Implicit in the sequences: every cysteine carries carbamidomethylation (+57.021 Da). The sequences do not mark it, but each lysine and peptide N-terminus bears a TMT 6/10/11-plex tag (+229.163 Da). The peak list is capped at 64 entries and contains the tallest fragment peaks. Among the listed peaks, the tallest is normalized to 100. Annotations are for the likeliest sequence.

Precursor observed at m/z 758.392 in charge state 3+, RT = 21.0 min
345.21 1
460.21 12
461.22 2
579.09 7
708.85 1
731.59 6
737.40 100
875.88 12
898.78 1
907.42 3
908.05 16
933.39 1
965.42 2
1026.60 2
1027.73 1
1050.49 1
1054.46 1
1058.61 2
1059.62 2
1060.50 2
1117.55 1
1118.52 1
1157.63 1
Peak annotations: 579.09: y8^2+; 907.42: y14^2+; 460.21: b2 +DD; 1117.55: b8; 461.22: b2 13C
Candidate: DDPVANM(ox)EPVQGENKR
Confidence in the match: fairly high, 90%
Not ruled out: nothing close
Mods: oxidation on M7
Calculated mass: 2272.1523 Da
Explained intensity: 14%
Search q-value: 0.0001
Source protein: Dynein axonemal assembly factor 10 (DNAAF10, Q96MX6)
Residues: 150-165
Protein's organism: Homo sapiens
Stretches of unproven order: D1-D2, P3-E8, P9-R16

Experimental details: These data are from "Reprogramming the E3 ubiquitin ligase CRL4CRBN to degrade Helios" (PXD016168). Derived from Homo sapiens. Recorded for this sample: run type: fraction series; strain: Jurkat; material: cells; health: T-cell acute lymphoblastic leukemia cell line; time: 4 hours; tmt channels: vehicle (DMSO) x3, ALV1 1 µM, ALV2 1 µM; fraction: 6. Digestion: trypsin. Note that the data were acquired on Orbitrap Fusion Lumos with CID fragmentation. Fragments were measured at unit resolution, so match them within 0.5 m/z.